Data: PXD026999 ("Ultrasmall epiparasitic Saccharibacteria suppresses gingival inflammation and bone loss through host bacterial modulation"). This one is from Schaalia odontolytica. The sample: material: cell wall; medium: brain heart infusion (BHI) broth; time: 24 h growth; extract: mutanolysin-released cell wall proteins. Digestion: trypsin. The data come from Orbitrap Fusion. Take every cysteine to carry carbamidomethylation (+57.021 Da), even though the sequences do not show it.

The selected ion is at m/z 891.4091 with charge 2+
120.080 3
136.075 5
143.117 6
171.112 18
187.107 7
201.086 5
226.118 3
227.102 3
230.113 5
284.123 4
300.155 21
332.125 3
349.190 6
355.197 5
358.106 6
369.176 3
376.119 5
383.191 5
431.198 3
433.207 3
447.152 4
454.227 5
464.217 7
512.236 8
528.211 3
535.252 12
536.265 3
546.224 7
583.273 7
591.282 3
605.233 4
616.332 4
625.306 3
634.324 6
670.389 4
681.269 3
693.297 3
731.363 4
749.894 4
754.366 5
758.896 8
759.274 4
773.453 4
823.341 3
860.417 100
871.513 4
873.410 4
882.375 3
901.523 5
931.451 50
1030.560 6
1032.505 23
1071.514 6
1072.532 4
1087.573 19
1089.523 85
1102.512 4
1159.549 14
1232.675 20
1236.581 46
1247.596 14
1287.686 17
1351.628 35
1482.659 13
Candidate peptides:
1. VAEMDFGTAPEVADAMK (0.99)
Monoisotopic mass: 1780.8012 Da
Precursor mass error: +1.4 ppm
Bonds covered: 12 of 16
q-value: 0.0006
Measured neutral mass: 1780.804 Da
Order not shown by the fragments: V1-A2, P10-E11, A15-K17
Labelled peaks: [(120.080, "imm F"), (143.117, "a2"), (171.112, "b2"), (201.086, "internal AE"), (227.102, "internal PE"), (230.113, "internal GTA"), (300.155, "b3"), (332.125, "internal AEM"), (349.190, "y3"), (358.106, "internal EMD-H2O"), (376.119, "internal EMD"), (431.198, "b4"), (447.152, "internal AEMD"), (464.217, "y4"), (512.236, "internal PEVAD"), (528.211, "b5-H2O"), (535.252, "y5"), (536.265, "y11-H2O(2+)"), (546.224, "b5"), (583.273, "internal PEVADA"), (634.324, "y6"), (693.297, "b6"), (860.417, "y8"), (931.451, "y9"), (1032.505, "y10"), (1071.514, "y11-H2O"), (1089.523, "y11"), (1236.581, "y12"), (1351.628, "y13"), (1482.659, "y14")]